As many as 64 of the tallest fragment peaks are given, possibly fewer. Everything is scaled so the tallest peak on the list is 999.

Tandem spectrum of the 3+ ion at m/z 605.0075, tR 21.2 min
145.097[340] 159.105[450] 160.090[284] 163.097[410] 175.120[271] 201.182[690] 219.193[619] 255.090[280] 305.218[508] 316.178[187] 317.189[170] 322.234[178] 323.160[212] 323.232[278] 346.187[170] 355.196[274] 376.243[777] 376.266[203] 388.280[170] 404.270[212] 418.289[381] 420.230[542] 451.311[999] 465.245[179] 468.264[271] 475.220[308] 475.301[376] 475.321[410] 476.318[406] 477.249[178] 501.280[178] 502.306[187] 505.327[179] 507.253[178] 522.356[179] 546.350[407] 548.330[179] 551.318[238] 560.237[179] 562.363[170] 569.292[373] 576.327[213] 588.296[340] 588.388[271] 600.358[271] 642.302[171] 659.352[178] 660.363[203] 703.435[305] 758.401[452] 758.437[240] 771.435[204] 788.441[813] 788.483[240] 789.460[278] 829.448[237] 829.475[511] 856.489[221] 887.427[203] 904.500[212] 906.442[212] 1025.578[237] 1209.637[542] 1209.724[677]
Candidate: (itraq8)-AVANQPVAVAIEGGGR 0.99
Mods: an iTRAQ 8-plex tag on the N-terminus | Calculated monoisotopic mass: 1812.0160 Da | Error: -8.5 ppm | Backbone bonds with an ion: 10 of 15 | Measured neutral mass: 1812.001 Da | Order taken from the database: N4-Q5, P6-V7, A10-I11
Ions assigned:
145.097[340] [?] 159.105[450] [?] 160.090[284] [?] 163.097[410] [?] 175.120[271] [y1] 201.182[690] [?] 219.193[619] [?] 255.090[280] [?] 305.218[508] [?] 316.178[187] [?] 317.189[170] [?] 322.234[178] [?] 323.160[212] [?] 323.232[278] [?] 346.187[170] [y4] 355.196[274] [?] 376.243[777] [b1] 376.266[203] [?] 388.280[170] [?] 404.270[212] [?] 418.289[381] [?] 420.230[542] [?] 451.311[999] [?] 465.245[179] [?] 468.264[271] [?] 475.220[308] [y5] 475.301[376] [?] 475.321[410] [b2] 476.318[406] [?] 477.249[178] [?] 501.280[178] [?] 502.306[187] [?] 505.327[179] [?] 507.253[178] [?] 522.356[179] [?] 546.350[407] [b3] 548.330[179] [?] 551.318[238] [?] 560.237[179] [?] 562.363[170] [?] 569.292[373] [?] 576.327[213] [?] 588.296[340] [?] 588.388[271] [?] 600.358[271] [?] 642.302[171] [?] 659.352[178] [y7] 660.363[203] [?] 703.435[305] [?] 758.401[452] [y8] 758.437[240] [?] 771.435[204] [b5-NH3] 788.441[813] [?] 788.483[240] [?] 789.460[278] [?] 829.448[237] [y9] 829.475[511] [?] 856.489[221] [?] 887.427[203] [?] 904.500[212] [?] 906.442[212] [?] 1025.578[237] [y11] 1209.637[542] [?] 1209.724[677] [?]

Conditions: Sample origin: Arachis hypogaea. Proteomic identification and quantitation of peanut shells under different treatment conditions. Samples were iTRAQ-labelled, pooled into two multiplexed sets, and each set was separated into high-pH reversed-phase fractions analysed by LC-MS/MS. Sample conditions: run type: fraction series; material: shell; extract: high-pH reversed-phase peptide fraction; itraq channels: mixed treatment conditions. The proteins underwent trypsin digestion. Acquisition was done on TripleTOF 5600.